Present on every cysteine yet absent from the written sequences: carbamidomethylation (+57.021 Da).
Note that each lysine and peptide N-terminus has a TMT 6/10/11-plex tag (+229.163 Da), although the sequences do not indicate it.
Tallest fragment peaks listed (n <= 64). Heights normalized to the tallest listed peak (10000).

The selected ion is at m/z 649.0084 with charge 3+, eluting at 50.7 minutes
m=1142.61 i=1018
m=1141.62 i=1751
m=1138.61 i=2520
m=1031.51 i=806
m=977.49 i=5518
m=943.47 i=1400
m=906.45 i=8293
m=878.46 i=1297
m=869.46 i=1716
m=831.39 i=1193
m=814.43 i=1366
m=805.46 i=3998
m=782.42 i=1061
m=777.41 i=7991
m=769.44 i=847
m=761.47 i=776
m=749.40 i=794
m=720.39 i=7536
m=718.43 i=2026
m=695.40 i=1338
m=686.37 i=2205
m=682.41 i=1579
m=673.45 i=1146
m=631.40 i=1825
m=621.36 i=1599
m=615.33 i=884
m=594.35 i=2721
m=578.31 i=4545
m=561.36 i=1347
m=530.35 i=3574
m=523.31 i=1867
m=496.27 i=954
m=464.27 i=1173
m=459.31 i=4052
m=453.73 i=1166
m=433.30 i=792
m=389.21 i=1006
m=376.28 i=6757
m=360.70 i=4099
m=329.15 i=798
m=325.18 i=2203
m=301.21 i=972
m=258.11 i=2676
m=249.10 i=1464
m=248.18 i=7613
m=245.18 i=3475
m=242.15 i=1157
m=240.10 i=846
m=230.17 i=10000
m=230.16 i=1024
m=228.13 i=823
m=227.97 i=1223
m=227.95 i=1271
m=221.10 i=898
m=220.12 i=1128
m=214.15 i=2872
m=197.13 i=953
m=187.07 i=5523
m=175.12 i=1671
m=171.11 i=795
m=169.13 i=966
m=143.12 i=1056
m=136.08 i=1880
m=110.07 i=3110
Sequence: AYNAAGEAVSSTAM(+15.99)K
How sure: near certain, 99%
Close rivals: -
Mods: oxidation on M14 | Error: +0.3 ppm | Explained intensity: 55% | Bonds covered: 13 of 14 | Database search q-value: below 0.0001 | Protein match: Titin (sls, Q9I7U4) | Location: 2565-2579 | Precursor neutral mass: 1944.003 Da | Stretches of unproven order: none
Annotation:
m=1142.61 i=1018 [unknown]
m=1141.62 i=1751 [unknown]
m=1138.61 i=2520 [unknown]
m=1031.51 i=806 [unknown]
m=977.49 i=5518 [b8]
m=943.47 i=1400 [unknown]
m=906.45 i=8293 [b7]
m=878.46 i=1297 [a7]
m=869.46 i=1716 [y6]
m=831.39 i=1193 [unknown]
m=814.43 i=1366 [unknown]
m=805.46 i=3998 [y6-CH4SO]
m=782.42 i=1061 [y5]
m=777.41 i=7991 [b6]
m=769.44 i=847 [unknown]
m=761.47 i=776 [unknown]
m=749.40 i=794 [unknown]
m=720.39 i=7536 [b5]
m=718.43 i=2026 [y5-CH4SO]
m=695.40 i=1338 [y4]
m=686.37 i=2205 [unknown]
m=682.41 i=1579 [unknown]
m=673.45 i=1146 [unknown]
m=631.40 i=1825 [y4-CH4SO]
m=621.36 i=1599 [unknown]
m=615.33 i=884 [unknown]
m=594.35 i=2721 [y3]
m=578.31 i=4545 [b3]
m=561.36 i=1347 [unknown]
m=530.35 i=3574 [y3-CH4SO]
m=523.31 i=1867 [y2]
m=496.27 i=954 [unknown]
m=464.27 i=1173 [b2]
m=459.31 i=4052 [y2-CH4SO]
m=453.73 i=1166 [unknown]
m=433.30 i=792 [unknown]
m=389.21 i=1006 [unknown]
m=376.28 i=6757 [y1]
m=360.70 i=4099 [unknown]
m=329.15 i=798 [internal AAGE]
m=325.18 i=2203 [unknown]
m=301.21 i=972 [b1]
m=258.11 i=2676 [internal AGE]
m=249.10 i=1464 [unknown]
m=248.18 i=7613 [unknown]
m=245.18 i=3475 [unknown]
m=242.15 i=1157 [unknown]
m=240.10 i=846 [internal AGE-H2O]
m=230.17 i=10000 [whole tag]
m=230.16 i=1024 [unknown]
m=228.13 i=823 [unknown]
m=227.97 i=1223 [unknown]
m=227.95 i=1271 [unknown]
m=221.10 i=898 [unknown]
m=220.12 i=1128 [unknown]
m=214.15 i=2872 [unknown]
m=197.13 i=953 [unknown]
m=187.07 i=5523 [unknown]
m=175.12 i=1671 [unknown]
m=171.11 i=795 [unknown]
m=169.13 i=966 [unknown]
m=143.12 i=1056 [unknown]
m=136.08 i=1880 [immonium Y]
m=110.07 i=3110 [unknown]

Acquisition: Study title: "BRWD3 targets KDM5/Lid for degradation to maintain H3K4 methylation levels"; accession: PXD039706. The sample analysed here came from Drosophila melanogaster. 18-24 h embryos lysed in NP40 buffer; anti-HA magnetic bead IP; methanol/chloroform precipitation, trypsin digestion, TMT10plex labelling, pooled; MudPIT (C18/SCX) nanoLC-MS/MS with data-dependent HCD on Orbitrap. Conditions of this sample: material: embryos; time: 18-24 h after egg laying; extract: anti-HA immunoprecipitation; mixed conditions: BRWD3-HA IP and Oregon-R control IP, 3 replicates each. The protease here was trypsin. How were the spectra acquired? On Orbitrap Fusion, using HCD.